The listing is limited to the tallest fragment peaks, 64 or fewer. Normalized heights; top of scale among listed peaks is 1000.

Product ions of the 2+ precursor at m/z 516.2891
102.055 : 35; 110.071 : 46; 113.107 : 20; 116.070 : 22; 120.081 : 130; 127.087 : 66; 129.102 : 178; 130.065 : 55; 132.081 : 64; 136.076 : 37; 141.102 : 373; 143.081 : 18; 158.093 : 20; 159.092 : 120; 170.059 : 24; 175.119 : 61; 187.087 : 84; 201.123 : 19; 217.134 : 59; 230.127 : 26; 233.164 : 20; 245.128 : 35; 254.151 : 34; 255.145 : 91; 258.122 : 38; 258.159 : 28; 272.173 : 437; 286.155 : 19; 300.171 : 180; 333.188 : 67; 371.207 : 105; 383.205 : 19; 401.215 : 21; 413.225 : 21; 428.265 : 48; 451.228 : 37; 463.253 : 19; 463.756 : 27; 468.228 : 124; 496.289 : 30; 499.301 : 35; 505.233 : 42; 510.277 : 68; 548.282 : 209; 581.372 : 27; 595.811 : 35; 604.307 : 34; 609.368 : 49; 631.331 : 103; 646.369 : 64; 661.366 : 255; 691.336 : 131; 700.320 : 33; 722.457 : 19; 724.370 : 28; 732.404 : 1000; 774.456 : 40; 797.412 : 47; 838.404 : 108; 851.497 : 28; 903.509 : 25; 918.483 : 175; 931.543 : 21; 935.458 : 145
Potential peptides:
  IWAIFEPR | 99%
Formula: C51H74N12O11
Monoisotopic mass: 1030.5600 Da
Share of listed intensity explained: 53%
Bonds covered: 7 of 7
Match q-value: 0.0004
Protein match: UDP-N-acetylmuramate (Amuc_0681, B2UPY3)
Position in protein: 353-360
Protein's organism: Akkermansia muciniphila
Order not shown by the fragments: none
Explained peaks: 102.06: immonium E | 120.08: immonium F | 158.09: y1-NH3 | 159.09: immonium W | 175.12: y1 | 230.13: internal-WA-CO | 255.15: y2-NH3 | 258.12: internal-WA | 272.17: y2 | 300.17: b2 | 371.21: b3 | 383.21: y3-H2O | 401.22: y3 | 451.23: y7-NH3^2+ | 548.28: y4 | 661.37: y5 | 732.40: y6 | 918.48: y7

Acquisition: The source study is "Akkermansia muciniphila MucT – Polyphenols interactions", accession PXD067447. Source species: Akkermansia muciniphila ATCC BAA-835. Recorded for this sample: strain: MucT (ATCC BAA-835); material: cells; medium: basal medium; treatment: vehicle control; time: 21 h. Protein digestion was performed with trypsin. Instrument: Orbitrap Exploris 480; fragmentation: HCD.